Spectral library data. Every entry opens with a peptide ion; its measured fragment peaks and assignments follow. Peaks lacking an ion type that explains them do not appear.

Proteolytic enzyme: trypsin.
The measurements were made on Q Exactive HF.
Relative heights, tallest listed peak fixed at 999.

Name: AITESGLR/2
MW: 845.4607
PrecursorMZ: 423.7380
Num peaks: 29
143.12 40 int GL-CO
157.13 542 a2
158.09 13 y1-NH3
171.11 19 int GL
175.12 75 y1
185.13 164 b2
187.14 13 int IT-CO
197.13 12 int IT-H2O
203.10 47 int TE-CO
215.14 22 int IT
231.10 51 int TE
258.14 14 int SGL
268.17 13 b3-H2O
271.18 10 y2-NH3
286.18 30 b3
322.67 43 y6-H2O^2+
328.20 11 y3-NH3
331.68 21 y6^2+
345.22 41 y3
379.21 28 y7-H2O^2+
414.25 10 y4-H2O
414.73 41 prec-H2O^2+
432.26 338 y4
543.29 24 y5-H2O
561.30 177 y5
644.34 27 y6-H2O
645.32 13 y6-NH3
662.35 999 y6
775.43 16 y7
How sure: 99%

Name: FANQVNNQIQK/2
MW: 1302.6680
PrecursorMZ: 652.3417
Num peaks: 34
120.08 785 imm. F
129.10 122 y1-H2O
130.09 111 y1-NH3
147.11 260 y1
191.12 453 a2
219.11 353 b2
243.11 384 int NQ
257.16 159 y2-H2O
258.14 282 y2-NH3
275.17 245 y2
314.15 92 int ANQ
333.16 201 b3
342.18 74 int NQV
357.15 130 int NNQ
388.26 156 y3
413.21 66 int ANQV
456.22 77 int NQVN
461.21 230 b4
470.24 103 int NNQI
499.29 100 y4-NH3
516.31 102 y4
543.26 57 b5-NH3
560.28 76 b5
630.36 242 y5
727.37 154 y6-NH3
744.40 999 y6
826.44 82 y7-NH3
843.47 809 y7
899.40 46 b8-NH3
954.50 142 y8-NH3
971.53 212 y8
1068.54 103 y9-NH3
1085.57 290 y9
1156.60 80 y10
How sure: 99%